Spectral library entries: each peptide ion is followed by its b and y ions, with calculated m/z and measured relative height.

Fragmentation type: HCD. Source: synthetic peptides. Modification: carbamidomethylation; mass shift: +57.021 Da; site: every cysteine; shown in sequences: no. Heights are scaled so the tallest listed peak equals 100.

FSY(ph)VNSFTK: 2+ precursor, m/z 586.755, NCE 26
147.113 [19] "y1"
235.108 [45] "b2"
248.160 [26] "y2"
395.229 [16] "y3"
478.137 [30] "b3"
482.261 [18] "y4"
513.221 [59] "y8^2+"
577.206 [17] "b4"
596.304 [45] "y5"
691.249 [9] "b5"
695.372 [46] "y6"
778.281 [6] "b6"
925.349 [2] "b7"
938.402 [100] "y7"
1025.434 [94] "y8"

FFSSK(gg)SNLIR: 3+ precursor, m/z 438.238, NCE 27
175.119 [32] "y1"
201.147 [2] "y3^2+"
288.203 [49] "y2"
295.144 [39] "b2"
382.176 [7] "b3"
401.287 [43] "y3"
422.754 [34] "y6^2+"
466.270 [34] "y7^2+"
469.208 [2] "b4"
509.786 [72] "y8^2+"
515.330 [43] "y4"
583.320 [27] "y9^2+"
602.362 [100] "y5"
711.346 [1] "b5"
798.378 [1] "b6"
844.500 [11] "y6"
912.421 [1] "b7"
931.532 [6] "y7"
1018.564 [3] "y8"

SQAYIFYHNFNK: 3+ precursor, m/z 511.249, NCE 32
147.113 [14] "y1"
216.098 [100] "b2"
261.156 [23] "y2"
287.135 [19] "b3"
330.167 [15] "y5^2+"
408.224 [10] "y3"
411.698 [12] "y6^2+"
485.233 [47] "y7^2+"
522.267 [40] "y4"
541.775 [38] "y8^2+"
623.306 [17] "y9^2+"
658.825 [19] "y10^2+"
659.326 [74] "y5"
822.389 [63] "y6"
969.458 [96] "y7"
1082.542 [24] "y8"
1245.605 [2] "y9"

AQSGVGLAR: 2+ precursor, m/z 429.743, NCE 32
175.119 [18] "y1"
200.103 [21] "b2"
246.156 [4] "y2"
287.135 [3] "b3"
359.240 [3] "y3"
416.262 [28] "y4"
515.330 [6] "y5"
572.352 [23] "y6"
659.383 [100] "y7"

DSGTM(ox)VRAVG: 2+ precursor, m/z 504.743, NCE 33
175.108 [28] "y2"
203.066 [63] "b2"
260.088 [7] "b3"
324.679 [24] "y6^2+"
361.135 [13] "b4"
375.202 [35] "y7^2+"
382.174 [16] "b7^2+"
402.246 [72] "y4"
403.713 [8] "y8^2+"
417.692 [16] "b8^2+"
447.229 [17] "y9^2+"
467.227 [20] "b9^2+"
501.314 [90] "y5"
648.350 [100] "y6"
749.397 [44] "y7"
763.340 [8] "b7"
806.419 [86] "y8"
834.377 [42] "b8"

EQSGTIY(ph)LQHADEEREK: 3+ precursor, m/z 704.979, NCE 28
147.113 [1] "y1"
258.108 [17] "b2"
432.257 [3] "y3"
438.707 [2] "y7^2+"
507.236 [9] "y8^2+"
561.299 [3] "y4"
571.265 [9] "y9^2+"
627.807 [13] "y10^2+"
690.342 [7] "y5"
749.322 [75] "y11^2+"
805.369 [8] "y6"
805.864 [48] "y12^2+"
856.388 [24] "y13^2+"
876.406 [31] "y7"
884.899 [41] "y14^2+"
919.391 [27] "b15^2+"
928.415 [100] "y15^2+"
1013.465 [12] "y8"
1141.523 [3] "y9"

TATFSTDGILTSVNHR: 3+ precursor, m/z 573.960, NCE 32
173.092 [57] "b2"
175.119 [13] "y1"
263.148 [2] "y4^2+"
274.140 [12] "b3"
306.664 [5] "y5^2+"
312.178 [9] "y2"
357.188 [12] "y6^2+"
413.730 [14] "y7^2+"
426.221 [21] "y3"
470.272 [1] "y8^2+"
498.783 [10] "y9^2+"
525.289 [15] "y4"
556.296 [8] "y10^2+"
606.820 [13] "y11^2+"
612.321 [52] "y5"
650.336 [36] "y12^2+"
713.369 [100] "y6"
723.870 [15] "y13^2+"
774.394 [16] "y14^2+"
781.336 [2] "b8"
809.913 [2] "y15^2+"
826.453 [90] "y7"
894.420 [1] "b9"
939.537 [7] "y8"
996.559 [20] "y9"
1111.585 [12] "y10"
1212.633 [6] "y11"
1299.665 [9] "y12"

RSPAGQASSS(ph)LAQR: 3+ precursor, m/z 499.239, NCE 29
175.119 [25] "y1"
206.619 [5] "b4^2+"
235.130 [17] "b5^2+"
244.140 [6] "b2"
299.159 [30] "b6^2+"
303.178 [14] "y2"
334.677 [16] "b7^2+"
374.215 [50] "y3"
378.193 [12] "b8^2+"
412.230 [55] "b4"
414.684 [6] "y7^2+"
469.252 [57] "b5"
487.299 [21] "y4"
597.310 [100] "b6"
654.297 [25] "y5"
668.347 [37] "b7"
741.329 [9] "y6"
755.379 [8] "b8"
828.361 [25] "y7"
899.398 [16] "y8"

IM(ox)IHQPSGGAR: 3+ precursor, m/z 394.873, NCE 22
175.119 [2] "y1"
224.119 [2] "y5^2+"
256.138 [2] "b4^2+"
261.127 [10] "b2"
272.646 [48] "y6^2+"
303.178 [3] "y3"
320.168 [35] "b5^2+"
336.675 [2] "y7^2+"
360.199 [26] "y4"
368.694 [2] "b6^2+"
374.211 [8] "b3"
405.204 [19] "y8^2+"
412.210 [4] "b7^2+"
447.231 [20] "y5"
461.746 [46] "y9^2+"
511.270 [26] "b4"
535.264 [100] "y10^2+"
544.284 [86] "y6"
639.328 [14] "b5"
672.342 [13] "y7"
809.401 [2] "y8"

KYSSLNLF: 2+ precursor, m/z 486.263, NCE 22
166.086 [100] "y1"
279.170 [24] "y2"
290.160 [2] "b5^2+"
292.166 [5] "b2"
347.182 [15] "b6^2+"
379.198 [6] "b3"
393.213 [3] "y3"
403.724 [12] "b7^2+"
466.230 [6] "b4"
579.314 [18] "b5"
693.357 [92] "b6"
806.441 [86] "b7"

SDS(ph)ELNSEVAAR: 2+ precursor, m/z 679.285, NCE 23
175.119 [16] "y1"
203.066 [8] "b2"
246.156 [19] "y2"
317.193 [47] "y3"
370.065 [4] "b3"
416.262 [18] "y4"
499.107 [12] "b4"
545.304 [20] "y5"
578.256 [10] "y10^2+"
612.191 [10] "b5"
632.336 [61] "y6"
726.234 [10] "b6"
746.379 [100] "y7"
859.463 [41] "y8"
988.506 [7] "y9"
1041.377 [6] "b9"
1112.414 [3] "b10"
1155.504 [8] "y10"